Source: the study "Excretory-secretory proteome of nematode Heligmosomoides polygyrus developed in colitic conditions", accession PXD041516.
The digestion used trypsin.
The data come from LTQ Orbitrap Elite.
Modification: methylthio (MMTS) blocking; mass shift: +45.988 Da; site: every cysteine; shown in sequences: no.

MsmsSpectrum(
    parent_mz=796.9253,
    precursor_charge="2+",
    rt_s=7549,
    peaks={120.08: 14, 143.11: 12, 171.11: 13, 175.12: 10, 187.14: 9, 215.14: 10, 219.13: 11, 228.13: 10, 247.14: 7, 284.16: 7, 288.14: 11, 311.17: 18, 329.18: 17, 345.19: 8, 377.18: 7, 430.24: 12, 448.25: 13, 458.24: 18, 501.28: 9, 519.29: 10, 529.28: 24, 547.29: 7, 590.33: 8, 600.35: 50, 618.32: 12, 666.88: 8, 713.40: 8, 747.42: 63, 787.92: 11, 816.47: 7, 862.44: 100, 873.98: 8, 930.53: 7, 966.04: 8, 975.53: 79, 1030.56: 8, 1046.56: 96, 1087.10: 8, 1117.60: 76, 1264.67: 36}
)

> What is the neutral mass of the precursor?
It comes to 1591.836 Da, via (m/z − 1.00728) × 2.

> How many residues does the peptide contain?
Residue count: 16.

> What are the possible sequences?
GLGTFAAIDFPSAAVR
Est. probability: 99%

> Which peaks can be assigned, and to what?
y1 (175.12), y6 (600.35), y7 (747.42), y8 (862.44), y9 (975.53), y10 (1046.56), y11 (1117.60), y12 (1264.67), b2 (171.11), b3 (228.13), b4 (329.18), b6 (547.29), b7 (618.32), b4-18 (311.17), b5-18 (458.24), b6-18 (529.28), b8-18 (713.40), a6 (519.29), a7 (590.33), p-18(2+) (787.92), internal GTFA (377.18), imm(F) (120.08)

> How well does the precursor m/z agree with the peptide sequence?
The calculated value is m/z 796.9252, and the resulting error is +0.1 ppm.

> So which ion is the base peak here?
m/z 862.44 = y8; the last 8 residues (DFPSAAVR), charge 1+.